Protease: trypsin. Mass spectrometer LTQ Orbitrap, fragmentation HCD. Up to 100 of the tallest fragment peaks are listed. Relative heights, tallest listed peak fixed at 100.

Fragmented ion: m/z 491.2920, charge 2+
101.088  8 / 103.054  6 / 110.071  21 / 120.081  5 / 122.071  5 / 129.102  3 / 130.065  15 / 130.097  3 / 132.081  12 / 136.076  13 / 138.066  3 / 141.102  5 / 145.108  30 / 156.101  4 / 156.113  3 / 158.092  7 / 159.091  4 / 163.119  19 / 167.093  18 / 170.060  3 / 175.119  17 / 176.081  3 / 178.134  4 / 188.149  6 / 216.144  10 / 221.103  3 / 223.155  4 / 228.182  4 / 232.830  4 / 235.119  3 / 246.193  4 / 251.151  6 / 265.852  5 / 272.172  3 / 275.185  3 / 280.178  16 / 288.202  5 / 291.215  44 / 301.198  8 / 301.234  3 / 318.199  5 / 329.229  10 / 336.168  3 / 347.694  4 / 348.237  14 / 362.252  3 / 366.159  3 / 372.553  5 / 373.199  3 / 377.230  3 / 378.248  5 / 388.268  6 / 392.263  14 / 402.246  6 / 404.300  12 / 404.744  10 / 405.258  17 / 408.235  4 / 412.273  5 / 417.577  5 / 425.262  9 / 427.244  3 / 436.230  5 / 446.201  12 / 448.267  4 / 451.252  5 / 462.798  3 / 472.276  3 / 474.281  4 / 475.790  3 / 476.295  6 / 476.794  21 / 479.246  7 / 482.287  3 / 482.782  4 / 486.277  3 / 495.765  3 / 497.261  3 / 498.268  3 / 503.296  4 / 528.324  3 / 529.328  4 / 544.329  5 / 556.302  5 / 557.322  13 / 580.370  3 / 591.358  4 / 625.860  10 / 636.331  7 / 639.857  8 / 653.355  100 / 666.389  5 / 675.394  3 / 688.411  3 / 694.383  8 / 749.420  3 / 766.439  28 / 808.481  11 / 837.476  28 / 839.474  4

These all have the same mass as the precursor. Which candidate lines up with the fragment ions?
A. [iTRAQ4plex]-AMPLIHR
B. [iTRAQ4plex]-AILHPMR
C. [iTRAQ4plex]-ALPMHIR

[iTRAQ4plex]-ALPMHIR, listed as C. Ion types: b and y; matched: 6 for A, 5 for B and 11 for C.

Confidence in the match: near certain, 99%
Fragment ions:
110.07  Imm-H
145.11  intact tag
158.09  y1-NH3
175.12  y1
188.15  a1
216.14  b1
288.20  y2
301.23  a2
329.23  b2
347.69  b5 2+
366.16  int(PMH)
408.24  y3-NH3
425.26  y3
479.25  int(LPMH)
482.29  precursor-H2O 2+
482.78  precursor-NH3 2+
529.33  a4
556.30  y4
557.32  b4
636.33  y5-NH3
653.36  y5
666.39  a5
694.38  b5
766.44  y6